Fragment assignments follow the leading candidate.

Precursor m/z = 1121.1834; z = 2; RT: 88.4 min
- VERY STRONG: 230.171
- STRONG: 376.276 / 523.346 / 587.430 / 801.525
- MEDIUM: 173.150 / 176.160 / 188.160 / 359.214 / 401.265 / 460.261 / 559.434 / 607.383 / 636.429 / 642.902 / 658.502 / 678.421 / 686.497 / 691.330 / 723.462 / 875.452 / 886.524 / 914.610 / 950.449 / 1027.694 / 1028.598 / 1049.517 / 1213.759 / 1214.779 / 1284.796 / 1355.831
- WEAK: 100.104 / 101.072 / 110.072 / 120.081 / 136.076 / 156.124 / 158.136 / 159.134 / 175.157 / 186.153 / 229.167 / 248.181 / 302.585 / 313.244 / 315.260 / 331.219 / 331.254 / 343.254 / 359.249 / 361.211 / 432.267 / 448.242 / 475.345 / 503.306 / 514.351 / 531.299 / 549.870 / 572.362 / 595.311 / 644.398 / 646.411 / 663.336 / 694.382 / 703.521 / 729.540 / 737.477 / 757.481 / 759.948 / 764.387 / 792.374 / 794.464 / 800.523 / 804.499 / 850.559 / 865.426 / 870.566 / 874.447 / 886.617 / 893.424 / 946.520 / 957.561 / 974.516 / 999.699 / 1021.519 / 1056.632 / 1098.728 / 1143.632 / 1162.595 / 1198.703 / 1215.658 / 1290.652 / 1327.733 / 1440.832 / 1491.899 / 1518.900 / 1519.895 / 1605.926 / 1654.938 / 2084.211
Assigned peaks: 376.276 = y1 +K[TMT6plex], 523.346 = y2 +F, 636.429 = y3 +I, 723.462 = y4 +S, 886.524 = y5 +Y, 957.561 = y6 +A, 1028.598 = y7 +A, 1143.632 = y8 +D, 1440.832 = y11 +IIA, 1654.938 = y13 +VD, 587.430 = b1 +[TMT6plex]-K[TMT6plex], 686.497 = b2 +V, 801.525 = b3 +D, 914.610 = b4 +I, 1027.694 = b5 +I, 1098.728 = b6 +A, 1213.759 = b7 +D, 607.383 = b7++, 1284.796 = b8 +A, 642.902 = b8++, 1355.831 = b9 +A, 678.421 = b9++, 1518.900 = b10 +Y, 759.948 = b10++, 1605.926 = b11 +S, 359.249 = y1-NH3, 794.464 = b11-H2O++, 559.434 = a1, 658.502 = a2, 886.617 = a4, 999.699 = a5, 120.081 = F immonium, 136.076 = Y immonium, 230.171 = whole tag
Top candidate: [TMT6plex]-K[TMT6plex]VDIIADAAYSIFK[TMT6plex]
Match probability: 99%
Mods: a TMT 6/10/11-plex tag on the N-terminus, a TMT 6/10/11-plex tag on K1 and a TMT 6/10/11-plex tag on K14
Monoisotopic mass: 2240.3389 Da
Precursor error: +6.0 ppm
Share of listed intensity explained: 69%
Measured neutral mass: 2240.352 Da
Probable co-eluting peptide: [TMT6plex]-ETAC[Carbamidomethyl]TTGVLQTLTLFK[TMT6plex] [z=2] - 460.261 = b2, 531.299 = b3, 691.330 = b4, 737.477 = y4, 792.374 = b5, 850.559 = y5, 893.424 = b6, 950.449 = b7, 1049.517 = b8, 1162.595 = b9, 1290.652 = b10

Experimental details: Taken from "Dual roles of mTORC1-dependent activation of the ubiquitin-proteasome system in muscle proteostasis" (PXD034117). Species of origin: Mus musculus. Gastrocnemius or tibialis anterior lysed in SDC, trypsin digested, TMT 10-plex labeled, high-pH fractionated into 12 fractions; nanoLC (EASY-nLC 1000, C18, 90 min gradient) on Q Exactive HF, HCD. The sample: material: skeletal muscle. Proteins were digested with trypsin. Instrument of acquisition: Q Exactive HF.